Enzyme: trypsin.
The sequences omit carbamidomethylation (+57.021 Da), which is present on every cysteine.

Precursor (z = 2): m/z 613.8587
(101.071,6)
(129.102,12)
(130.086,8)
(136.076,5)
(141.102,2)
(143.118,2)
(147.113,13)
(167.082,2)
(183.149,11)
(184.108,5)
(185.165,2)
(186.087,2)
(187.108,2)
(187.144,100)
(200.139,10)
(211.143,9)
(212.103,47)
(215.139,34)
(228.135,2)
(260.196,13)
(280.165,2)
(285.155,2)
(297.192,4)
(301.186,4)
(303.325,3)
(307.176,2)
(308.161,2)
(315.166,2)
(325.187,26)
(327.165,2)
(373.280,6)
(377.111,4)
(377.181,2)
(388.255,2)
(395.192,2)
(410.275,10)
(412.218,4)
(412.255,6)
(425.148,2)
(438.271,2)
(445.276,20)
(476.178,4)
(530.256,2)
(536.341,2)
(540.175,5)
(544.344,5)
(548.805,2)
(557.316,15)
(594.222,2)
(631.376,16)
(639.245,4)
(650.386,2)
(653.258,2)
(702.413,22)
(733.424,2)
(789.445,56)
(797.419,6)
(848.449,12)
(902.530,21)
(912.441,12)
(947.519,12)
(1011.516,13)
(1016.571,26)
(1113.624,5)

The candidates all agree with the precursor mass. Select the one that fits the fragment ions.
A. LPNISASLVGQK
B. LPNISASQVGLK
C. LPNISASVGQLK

Selected: C, LPNISASVGQLK.

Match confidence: almost certain
Peak annotations: 101.07 -> immonium Q, 129.10 -> y1-H2O, 130.09 -> y1-NH3, 147.11 -> y1, 183.15 -> a2, 184.11 -> internal PN-CO, 186.09 -> internal GQ, 187.11 -> internal SV, 200.14 -> internal NI-CO, 211.14 -> b2, 212.10 -> internal PN, 228.14 -> internal NI, 260.20 -> y2, 285.16 -> internal VGQ, 297.19 -> a3, 307.18 -> b3-H2O, 308.16 -> b3-NH3, 315.17 -> internal NIS, 325.19 -> b3, 388.26 -> y3, 410.28 -> a4, 412.22 -> internal PNIS, 438.27 -> b4, 445.28 -> y4, 544.34 -> y5, 548.81 -> y11-NH3^2, 557.32 -> y11^2, 631.38 -> y6, 702.41 -> y7, 789.45 -> y8, 902.53 -> y9, 1016.57 -> y10, 1113.62 -> y11
Likely interfering peptide: TLVDM[+15.9949]NYLLK, 2+, precursor 613.33. Ions: 215.14 -> b2, 373.28 -> y3, 536.34 -> y4, 650.39 -> y5, 797.42 -> y6, 1011.52 -> y8